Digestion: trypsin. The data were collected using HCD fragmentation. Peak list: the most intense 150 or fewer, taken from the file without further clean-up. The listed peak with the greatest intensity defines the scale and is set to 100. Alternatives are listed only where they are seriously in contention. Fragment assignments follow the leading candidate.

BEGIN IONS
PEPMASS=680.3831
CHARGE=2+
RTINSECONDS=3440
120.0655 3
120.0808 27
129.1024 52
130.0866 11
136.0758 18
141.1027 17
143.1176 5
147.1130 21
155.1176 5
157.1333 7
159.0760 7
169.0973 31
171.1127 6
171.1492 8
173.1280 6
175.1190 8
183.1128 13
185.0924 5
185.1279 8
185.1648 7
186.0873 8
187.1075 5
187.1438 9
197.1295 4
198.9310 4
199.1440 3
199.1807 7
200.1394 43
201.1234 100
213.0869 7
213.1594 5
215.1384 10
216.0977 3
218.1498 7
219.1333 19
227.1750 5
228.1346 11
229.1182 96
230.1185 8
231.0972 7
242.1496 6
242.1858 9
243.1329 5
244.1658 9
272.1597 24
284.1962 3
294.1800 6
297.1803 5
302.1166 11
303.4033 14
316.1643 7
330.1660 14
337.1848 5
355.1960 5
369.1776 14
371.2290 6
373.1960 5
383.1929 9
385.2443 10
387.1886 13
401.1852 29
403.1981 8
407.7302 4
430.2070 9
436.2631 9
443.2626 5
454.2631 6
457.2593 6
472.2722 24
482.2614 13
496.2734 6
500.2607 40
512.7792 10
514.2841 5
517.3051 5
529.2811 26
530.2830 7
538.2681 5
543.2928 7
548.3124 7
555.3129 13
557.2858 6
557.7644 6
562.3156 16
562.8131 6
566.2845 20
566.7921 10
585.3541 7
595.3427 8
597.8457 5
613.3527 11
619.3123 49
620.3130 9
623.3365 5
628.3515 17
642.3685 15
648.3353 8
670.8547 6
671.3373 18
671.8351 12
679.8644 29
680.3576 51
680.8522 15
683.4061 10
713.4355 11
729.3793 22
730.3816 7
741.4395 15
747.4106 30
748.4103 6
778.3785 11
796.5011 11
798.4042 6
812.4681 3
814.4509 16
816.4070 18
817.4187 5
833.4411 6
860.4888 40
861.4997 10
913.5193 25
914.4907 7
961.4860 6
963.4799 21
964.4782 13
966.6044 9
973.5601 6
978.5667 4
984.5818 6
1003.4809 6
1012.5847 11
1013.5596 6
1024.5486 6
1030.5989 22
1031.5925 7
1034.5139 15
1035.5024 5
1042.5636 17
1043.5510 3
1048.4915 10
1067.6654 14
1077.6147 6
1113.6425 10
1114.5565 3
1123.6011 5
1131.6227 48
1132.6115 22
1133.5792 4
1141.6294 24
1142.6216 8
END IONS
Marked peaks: 120.0655 -> y1; 219.1333 -> y2; 619.3123 -> y6; 747.4106 -> y7; 860.4888 -> y8; 973.5601 -> y9; 1030.5989 -> y10; 229.1182 -> b2; 330.1660 -> b3; 387.1886 -> b4; 613.3527 -> b6; 741.4395 -> b7; 371.2290 -> b7(2+); 1042.5636 -> b10; 1141.6294 -> b11; 555.3129 -> y6-64; 683.4061 -> y7-64; 966.6044 -> y10-64; 1012.5847 -> y10-18; 1013.5596 -> y10-17; 1113.6425 -> y11-18; 369.1776 -> b4-18; 482.2614 -> b5-18; 595.3427 -> b6-18; 978.5667 -> b10-64; 1024.5486 -> b10-18; 512.7792 -> b10-18(2+); 1123.6011 -> b11-18; 562.3156 -> b11-18(2+); 201.1234 -> a2; 272.1597 -> int(TGI); 284.1962 -> int(GIL); 302.1166 -> int(PGM[+15.9949]); 385.2443 -> int(TGIL); 401.1852 -> int(PGM[+15.9949]V); 403.1981 -> int(GM[+15.9949]VV); 562.8131 -> b11-18(2+) iso1; 620.3130 -> y6 iso1; 748.4103 -> y7 iso1; 861.4997 -> y8 iso1
Top candidate: VETGILKPGM[+15.9949]VVT
Reliability: favoured
Other possibilities: VETGILKP[+15.9949]GMVVT (outside chance)
The site of the modification is ambiguous.
Observed mass: 1358.752 Da